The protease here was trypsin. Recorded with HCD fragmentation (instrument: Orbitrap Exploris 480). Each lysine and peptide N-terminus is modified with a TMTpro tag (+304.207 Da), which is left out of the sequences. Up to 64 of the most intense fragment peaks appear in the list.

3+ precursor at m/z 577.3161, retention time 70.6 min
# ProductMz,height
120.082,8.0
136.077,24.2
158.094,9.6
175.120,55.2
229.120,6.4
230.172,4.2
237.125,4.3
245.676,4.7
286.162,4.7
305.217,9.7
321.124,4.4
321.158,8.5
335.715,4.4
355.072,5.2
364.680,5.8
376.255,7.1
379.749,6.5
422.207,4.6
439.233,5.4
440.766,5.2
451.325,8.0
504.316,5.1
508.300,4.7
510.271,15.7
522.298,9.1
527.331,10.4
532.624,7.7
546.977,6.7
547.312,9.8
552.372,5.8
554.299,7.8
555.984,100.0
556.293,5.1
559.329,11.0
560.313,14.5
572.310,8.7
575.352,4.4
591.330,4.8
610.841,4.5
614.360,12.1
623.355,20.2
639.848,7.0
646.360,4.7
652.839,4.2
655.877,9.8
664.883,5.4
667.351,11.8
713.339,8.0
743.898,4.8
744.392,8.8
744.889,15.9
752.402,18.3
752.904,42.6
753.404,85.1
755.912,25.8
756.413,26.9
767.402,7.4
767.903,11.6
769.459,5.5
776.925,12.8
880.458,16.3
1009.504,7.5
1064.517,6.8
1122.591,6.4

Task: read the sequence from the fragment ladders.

At charge 3+, a precursor m/z of 577.3161 gives a neutral mass of 1728.926 Da.

y series read C-terminus first; origin at water plus a proton (19.018):
y1 175.120: +156.102 = R
y3 439.233: +264.113 = possibly T + Y (order not shown)
y4 510.271: +71.038 = A
y5 623.355: +113.084 = L/I
y6 752.402: +129.047 = E
y7 880.458: +128.056 = Q
y8 1009.504: +129.046 = E
y9 1122.591: +113.087 = L/I
From: last y ion; to: whole peptide (MH+); difference: 607.34 = possibly M(+15.99) + R, after taking off the terminal +304.21 (order not shown)

Result: [607.34 Da]LEQELA[264.113 Da]R, incomplete where a mass is shown. L stands for leucine or isoleucine, which have the same mass.

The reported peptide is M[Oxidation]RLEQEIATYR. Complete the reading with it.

- [TMTpro]-M[Oxidation]R: calculated 607.344, observed 607.34
- TY: calculated 264.111, observed 264.113
The peptide's calculated mass is 1728.915 Da.

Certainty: secure, 99%
Explained peaks:
  136.077 imm(Y)
  158.094 y1-17
  175.120 y1
  305.217 tag ion
  321.158 y2-17
  422.207 y3-17
  439.233 y3
  510.271 y4
  554.299 b6(2+)
  555.984 precursor-64(3+)
  591.330 b2-17
  610.841 b7(2+)
  623.355 y5
  639.848 y10(2+)
  646.360 b8(2+)
  752.402 y6
  880.458 y7
  1009.504 y8
  1122.591 y9